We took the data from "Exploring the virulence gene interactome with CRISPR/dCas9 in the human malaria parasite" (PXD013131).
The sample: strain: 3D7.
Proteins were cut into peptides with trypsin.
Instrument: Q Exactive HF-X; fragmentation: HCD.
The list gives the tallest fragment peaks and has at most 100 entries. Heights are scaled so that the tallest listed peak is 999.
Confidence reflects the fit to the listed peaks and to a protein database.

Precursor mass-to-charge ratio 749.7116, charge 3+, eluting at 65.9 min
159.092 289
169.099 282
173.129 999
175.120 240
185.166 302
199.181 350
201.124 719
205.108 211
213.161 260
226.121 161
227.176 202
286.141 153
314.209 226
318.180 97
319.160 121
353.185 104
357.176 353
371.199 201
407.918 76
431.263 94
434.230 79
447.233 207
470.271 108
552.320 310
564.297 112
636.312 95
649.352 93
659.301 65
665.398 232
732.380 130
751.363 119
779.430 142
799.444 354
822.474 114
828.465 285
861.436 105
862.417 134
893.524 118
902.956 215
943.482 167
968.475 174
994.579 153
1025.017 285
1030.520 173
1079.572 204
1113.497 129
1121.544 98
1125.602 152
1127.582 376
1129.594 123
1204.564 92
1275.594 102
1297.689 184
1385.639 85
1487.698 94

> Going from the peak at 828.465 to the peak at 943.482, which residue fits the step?
The separation is 115.017, consistent with aspartate (D) at residue mass 115.027.

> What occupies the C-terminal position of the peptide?
It is arginine (R).

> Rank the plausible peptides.
IDQIYKTEEPSDYLYLTR (prob. 99%)

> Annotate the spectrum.
y1 at 175.120 | y4 at 552.320 | y5 at 665.398 | y6 at 828.465 | y7 at 943.482 | y8 at 1030.520 | y9 at 1127.582 | y9^2+ at 564.297 | y11 at 1385.639 | b3 at 357.176 | a2 at 201.124

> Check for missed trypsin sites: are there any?
The count is 1, after K6.